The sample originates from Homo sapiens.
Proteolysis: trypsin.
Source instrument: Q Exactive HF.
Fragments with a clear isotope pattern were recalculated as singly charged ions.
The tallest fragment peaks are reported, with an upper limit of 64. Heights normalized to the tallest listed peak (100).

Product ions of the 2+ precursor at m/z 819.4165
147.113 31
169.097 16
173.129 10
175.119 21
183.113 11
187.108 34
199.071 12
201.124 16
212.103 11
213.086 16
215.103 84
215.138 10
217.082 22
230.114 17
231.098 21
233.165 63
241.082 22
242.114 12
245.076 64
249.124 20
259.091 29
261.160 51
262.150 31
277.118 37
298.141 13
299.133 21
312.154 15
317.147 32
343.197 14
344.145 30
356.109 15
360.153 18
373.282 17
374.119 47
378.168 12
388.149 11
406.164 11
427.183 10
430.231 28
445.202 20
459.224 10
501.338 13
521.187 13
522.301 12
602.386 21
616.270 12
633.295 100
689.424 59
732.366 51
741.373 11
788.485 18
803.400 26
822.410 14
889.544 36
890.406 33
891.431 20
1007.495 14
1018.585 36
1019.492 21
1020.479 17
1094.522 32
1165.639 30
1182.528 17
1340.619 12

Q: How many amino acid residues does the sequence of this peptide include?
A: Number of residues: 14.

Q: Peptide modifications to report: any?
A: No, none.

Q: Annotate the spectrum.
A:
* 147.113 = y1
* 373.282 = y3
* 501.338 = y4
* 602.386 = y5
* 689.424 = y6
* 788.485 = y7
* 889.544 = y8
* 1018.585 = y9
* 1165.639 = y10
* 215.103 = b2
* 344.145 = b3
* 187.108 = a2
* 299.133 = internal STQ-H2O
* 317.147 = internal STQ
* 343.197 = internal TQL
* 356.109 = internal DEE-H2O
* 360.153 = internal FET-H2O
* 374.119 = internal DEE
* 378.168 = internal FET
* 430.231 = internal STQL
* 521.187 = internal DEEF

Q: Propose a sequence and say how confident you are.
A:
1) VDEEFETVSTQLLK (99%)

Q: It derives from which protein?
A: BRD4-interacting chromatin-remodeling complex-associated protein (BICRA, Q9NZM4), residues 1133 to 1146.